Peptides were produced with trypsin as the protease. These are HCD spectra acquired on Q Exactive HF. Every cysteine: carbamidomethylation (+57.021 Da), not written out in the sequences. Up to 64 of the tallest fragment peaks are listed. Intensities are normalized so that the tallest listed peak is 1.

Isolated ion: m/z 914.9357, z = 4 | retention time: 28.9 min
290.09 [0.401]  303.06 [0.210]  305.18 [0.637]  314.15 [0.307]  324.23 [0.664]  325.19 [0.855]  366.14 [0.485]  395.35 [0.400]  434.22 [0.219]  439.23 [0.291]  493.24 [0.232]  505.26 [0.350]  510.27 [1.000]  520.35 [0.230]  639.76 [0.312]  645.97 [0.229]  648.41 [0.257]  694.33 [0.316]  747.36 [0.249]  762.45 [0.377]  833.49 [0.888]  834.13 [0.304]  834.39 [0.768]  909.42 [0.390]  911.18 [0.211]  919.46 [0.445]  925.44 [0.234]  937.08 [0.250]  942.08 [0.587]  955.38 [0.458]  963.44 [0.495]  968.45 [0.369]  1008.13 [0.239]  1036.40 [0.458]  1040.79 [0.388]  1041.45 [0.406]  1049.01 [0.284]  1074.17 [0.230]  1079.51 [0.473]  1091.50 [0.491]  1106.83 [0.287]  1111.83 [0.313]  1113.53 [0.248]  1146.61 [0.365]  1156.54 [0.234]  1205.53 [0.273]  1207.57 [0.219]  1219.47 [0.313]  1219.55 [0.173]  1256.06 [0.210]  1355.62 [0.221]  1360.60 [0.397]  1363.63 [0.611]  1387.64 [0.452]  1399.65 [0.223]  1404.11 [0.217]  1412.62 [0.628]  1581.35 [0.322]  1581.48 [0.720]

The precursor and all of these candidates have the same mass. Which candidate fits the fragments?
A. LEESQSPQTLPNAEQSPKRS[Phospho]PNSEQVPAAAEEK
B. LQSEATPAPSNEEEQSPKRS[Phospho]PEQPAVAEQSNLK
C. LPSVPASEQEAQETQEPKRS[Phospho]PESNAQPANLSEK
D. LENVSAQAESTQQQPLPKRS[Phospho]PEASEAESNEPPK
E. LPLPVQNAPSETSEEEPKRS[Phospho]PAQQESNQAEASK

Answer: E
The b and y ions that match come to 1 for A, 0 for B, 0 for C, 0 for D and 22 for E.

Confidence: 0.99
Assigned peaks: y(3) at 305.18, internal QNA at 314.15, b(3) at 324.23, internal PVQ at 325.19, y(4) at 434.22, internal PVQN at 439.23, y(5) at 505.26, internal PVQNA at 510.27, b(5) at 520.35, y(17) 3+ at 645.97, b(6) at 648.41, y(13) 2+ at 694.33, y(7) at 747.36, b(7) at 762.45, b(8) at 833.49, y(30) 4+ at 834.13, y(30) 4+ M+1 at 834.39, y(17)-H3PO4 2+ at 919.46, y(25) 3+ at 942.08, y(9) at 963.44, y(17) 2+ at 968.45, y(10) at 1091.50, y(30) 3+ at 1111.83, b(11) at 1146.61, y(21)-H3PO4 2+ at 1156.54, y(21) 2+ at 1205.53, y(11) at 1219.55, y(22) 2+ at 1256.06, y(25)-H3PO4 2+ at 1363.63, y(13) at 1387.64, y(25)-NH3 2+ at 1404.11, y(25) 2+ at 1412.62